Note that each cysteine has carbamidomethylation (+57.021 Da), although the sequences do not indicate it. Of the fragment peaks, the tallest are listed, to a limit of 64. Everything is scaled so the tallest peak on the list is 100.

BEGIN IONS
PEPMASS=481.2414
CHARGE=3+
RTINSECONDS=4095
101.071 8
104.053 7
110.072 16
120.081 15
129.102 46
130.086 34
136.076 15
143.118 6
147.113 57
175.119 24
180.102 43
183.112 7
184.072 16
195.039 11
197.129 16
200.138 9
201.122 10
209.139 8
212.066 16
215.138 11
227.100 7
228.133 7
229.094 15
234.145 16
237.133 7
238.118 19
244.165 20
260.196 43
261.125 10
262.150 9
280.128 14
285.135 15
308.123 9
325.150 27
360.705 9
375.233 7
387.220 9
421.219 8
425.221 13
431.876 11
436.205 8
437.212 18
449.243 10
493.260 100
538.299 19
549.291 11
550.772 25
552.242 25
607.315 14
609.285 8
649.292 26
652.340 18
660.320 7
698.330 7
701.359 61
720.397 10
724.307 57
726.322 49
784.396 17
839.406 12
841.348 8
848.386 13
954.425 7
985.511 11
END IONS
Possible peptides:
1. NNLDPDRMPEIK (almost certain)
Formula: C60H100N18O21S
Cleavages seen: 6 of 11
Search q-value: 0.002
Observed mass: 1440.702 Da
Order not fixed by the main ion series: P5-D6, R7-E10
Annotation: 104.053 [imm(M)]; 129.102 [y1-H2O]; 130.086 [y1-NH3]; 147.113 [y1]; 212.066 [b2-NH3]; 229.094 [b2]; 260.196 [y2]; 325.150 [b3-NH3]; 387.220 [y6++]; 493.260 [y8++]; 550.772 [y9++]; 607.315 [y10++]; 726.322 [PDRMPE internal]; 985.511 [y8]
Probably co-isolated: RYTMGDAPDFDR (3+, m/z 481.88): 175.119 [y1]; 421.219 [b3]; 437.212 [y3]; 552.242 [y4]; 609.285 [b5]; 649.292 [y5]; 724.307 [b6]

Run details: The sample is from Mus musculus. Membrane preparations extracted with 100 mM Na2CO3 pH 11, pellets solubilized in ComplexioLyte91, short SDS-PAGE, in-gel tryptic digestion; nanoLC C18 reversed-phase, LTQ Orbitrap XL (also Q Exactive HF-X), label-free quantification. Conditions of this sample: genotype: wild type; material: bladder; extract: integral membrane fraction (carbonate-extracted); time: adult. Enzyme used for proteolysis: trypsin.